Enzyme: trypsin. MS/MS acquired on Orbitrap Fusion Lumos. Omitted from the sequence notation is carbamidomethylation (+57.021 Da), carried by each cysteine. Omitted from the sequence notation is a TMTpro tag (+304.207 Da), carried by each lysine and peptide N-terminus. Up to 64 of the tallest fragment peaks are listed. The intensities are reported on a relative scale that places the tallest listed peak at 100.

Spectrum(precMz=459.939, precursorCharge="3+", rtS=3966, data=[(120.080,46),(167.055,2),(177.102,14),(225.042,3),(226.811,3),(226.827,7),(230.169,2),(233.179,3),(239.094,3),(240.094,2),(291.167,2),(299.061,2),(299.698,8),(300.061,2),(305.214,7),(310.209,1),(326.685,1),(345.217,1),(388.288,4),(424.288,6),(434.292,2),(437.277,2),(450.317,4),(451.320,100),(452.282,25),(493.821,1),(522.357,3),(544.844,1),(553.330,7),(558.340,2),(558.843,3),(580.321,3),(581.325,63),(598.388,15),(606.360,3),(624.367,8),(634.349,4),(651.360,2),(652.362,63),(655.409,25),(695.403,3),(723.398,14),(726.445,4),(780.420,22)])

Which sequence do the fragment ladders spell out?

Neutral mass 1376.795 Da (precursor m/z 459.939, 3+).

y ions in order from the C-terminus, measured from water plus a proton (19.018):
y1 451.320: +432.302 = K(+304.21)
y2 598.388: +147.068 = F
y3 655.409: +57.021 = G
y4 726.445: +71.036 = A
Last y ion to MH+: 651.36 = an unresolved gap

Stepping through the b ions from the N-terminus, beginning from a proton (1.007):
b1 452.282: +451.275 = F with the terminal +304.21
b2 581.325: +129.043 = E
b3 652.362: +71.037 = A
b4 723.398: +71.036 = A
b5 780.420: +57.022 = G
MH+ less water exceeds the last b ion by 579.37, corresponding to maybe F + K(+304.21); order not shown

The peptide that matches is FEAAGFK, with a calculated mass of 1376.795 Da.

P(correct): 99%
Fragment matches: 120.080 immonium F, 299.698 y2^2+, 305.214 whole tag, 424.288 a1, 434.292 y1-NH3, 451.320 y1, 452.282 b1, 553.330 a2, 581.325 b2, 598.388 y2, 624.367 a3, 634.349 b3-H2O, 652.362 b3, 655.409 y3, 695.403 a4, 723.398 b4, 726.445 y4, 780.420 b5